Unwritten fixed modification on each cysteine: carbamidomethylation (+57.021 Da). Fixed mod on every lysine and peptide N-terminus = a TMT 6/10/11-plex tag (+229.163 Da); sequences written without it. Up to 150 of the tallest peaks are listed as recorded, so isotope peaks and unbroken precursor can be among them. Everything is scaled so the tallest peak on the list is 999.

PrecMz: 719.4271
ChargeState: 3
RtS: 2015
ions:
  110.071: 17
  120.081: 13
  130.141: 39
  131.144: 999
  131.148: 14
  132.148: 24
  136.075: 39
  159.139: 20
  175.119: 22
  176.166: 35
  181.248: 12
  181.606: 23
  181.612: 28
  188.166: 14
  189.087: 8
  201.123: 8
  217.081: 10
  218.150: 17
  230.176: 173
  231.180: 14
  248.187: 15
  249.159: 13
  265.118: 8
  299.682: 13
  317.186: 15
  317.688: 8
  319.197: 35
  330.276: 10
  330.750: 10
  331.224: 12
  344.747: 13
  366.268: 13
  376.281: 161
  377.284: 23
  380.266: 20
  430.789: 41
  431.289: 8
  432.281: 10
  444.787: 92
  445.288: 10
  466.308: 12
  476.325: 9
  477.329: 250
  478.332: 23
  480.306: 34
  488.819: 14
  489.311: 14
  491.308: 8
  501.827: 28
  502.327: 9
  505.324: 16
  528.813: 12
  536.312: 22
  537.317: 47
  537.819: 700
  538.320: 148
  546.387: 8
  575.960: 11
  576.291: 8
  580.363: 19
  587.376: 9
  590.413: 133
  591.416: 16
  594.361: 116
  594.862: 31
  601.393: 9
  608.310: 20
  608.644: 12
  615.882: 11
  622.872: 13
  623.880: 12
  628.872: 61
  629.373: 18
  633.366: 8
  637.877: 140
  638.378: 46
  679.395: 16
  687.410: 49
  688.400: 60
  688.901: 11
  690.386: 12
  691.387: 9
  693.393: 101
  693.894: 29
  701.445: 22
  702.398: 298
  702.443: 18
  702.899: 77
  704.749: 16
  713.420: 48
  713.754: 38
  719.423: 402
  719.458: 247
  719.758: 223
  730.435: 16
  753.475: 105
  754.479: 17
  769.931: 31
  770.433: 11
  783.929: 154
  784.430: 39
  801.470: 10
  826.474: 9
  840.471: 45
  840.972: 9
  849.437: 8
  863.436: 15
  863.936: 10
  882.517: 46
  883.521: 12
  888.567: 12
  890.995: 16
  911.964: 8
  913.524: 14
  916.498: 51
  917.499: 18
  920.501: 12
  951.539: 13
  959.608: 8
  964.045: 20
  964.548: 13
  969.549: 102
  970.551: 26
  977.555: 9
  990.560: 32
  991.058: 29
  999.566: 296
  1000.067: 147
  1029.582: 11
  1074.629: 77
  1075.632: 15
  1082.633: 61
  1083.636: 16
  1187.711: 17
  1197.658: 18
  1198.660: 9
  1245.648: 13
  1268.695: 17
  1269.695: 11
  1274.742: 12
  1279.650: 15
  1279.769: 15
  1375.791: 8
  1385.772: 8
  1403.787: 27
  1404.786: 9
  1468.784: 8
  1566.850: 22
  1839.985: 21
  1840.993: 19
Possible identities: {"TKAEADISEYITK": "99%"}
Modifications: only the fixed ones | Elemental formula: C88[13C]12H165N18[15N]3O30 | Error: +11.6 ppm | Bond coverage: 12 of 12 | Source protein: Protein GnsB (gnsB, P77695) | Protein's organism: Escherichia coli | Order not shown by the fragments: none
Peak identities:
m/z 130.141: reporter ion
m/z 131.144: reporter ion
m/z 131.148: reporter ion
m/z 132.148: reporter ion iso1
m/z 136.075: Y immonium
m/z 189.087: int(SE-CO)
m/z 201.123: int(IS)
m/z 217.081: int(SE)
m/z 331.224: b1
m/z 344.747: b2^2
m/z 376.281: y1
m/z 377.284: y1 iso1
m/z 380.266: b3^2
m/z 444.787: b4^2
m/z 445.288: b4^2 iso1
m/z 477.329: y2
m/z 478.332: y2 iso1
m/z 480.306: b5^2
m/z 528.813: b6-H2O^2
m/z 537.819: b6^2
m/z 538.320: b6^2 iso1
m/z 590.413: y3
m/z 591.416: y3 iso1
m/z 594.361: b7^2
m/z 594.862: b7^2 iso1
m/z 628.872: b8-H2O^2
m/z 629.373: b8-H2O^2 iso1
m/z 637.877: b8^2
m/z 638.378: b8^2 iso1
m/z 693.393: b9-H2O^2
m/z 693.894: b9-H2O^2 iso1
m/z 702.398: b9^2
m/z 702.899: b9^2 iso1
m/z 713.420: parent-H2O^3
m/z 713.754: parent-H2O^3 iso1
m/z 719.423: parent^3
m/z 719.758: parent^3 iso1
m/z 753.475: y4
m/z 754.479: y4 iso1
m/z 783.929: b10^2
m/z 784.430: b10^2 iso1
m/z 840.471: b11^2
m/z 840.972: b11^2 iso1
m/z 882.517: y5
m/z 883.521: y5 iso1
m/z 888.567: b4
m/z 890.995: b12^2
m/z 913.524: y12^2
m/z 951.539: y6-H2O
m/z 959.608: b5
m/z 969.549: y6
m/z 970.551: y6 iso1
m/z 1074.629: b6
m/z 1075.632: b6 iso1
m/z 1082.633: y7
m/z 1083.636: y7 iso1
m/z 1187.711: b7
m/z 1197.658: y8
m/z 1198.660: y8 iso1
m/z 1268.695: y9
m/z 1269.695: y9 iso1
m/z 1274.742: b8
m/z 1375.791: a9
m/z 1385.772: b9-H2O
m/z 1403.787: b9
m/z 1404.786: b9 iso1
m/z 1468.784: y11
m/z 1566.850: b10

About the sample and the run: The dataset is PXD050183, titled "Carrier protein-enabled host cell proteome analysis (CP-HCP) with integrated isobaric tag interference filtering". The sample under study is from Escherichia coli. DH5-alpha E. coli grown in LB, lysed, trypsin-digested, TMT-labelled and multiplexed with varying carrier proteome and BSA; analysed on Orbitrap Fusion by data-dependent MS2 or SPS-MS3 with real-time search. Conditions of this sample: strain: DH5-alpha; material: cell lysate digest; medium: LB broth. Digestion protease: trypsin. Measured on Orbitrap Fusion (HCD).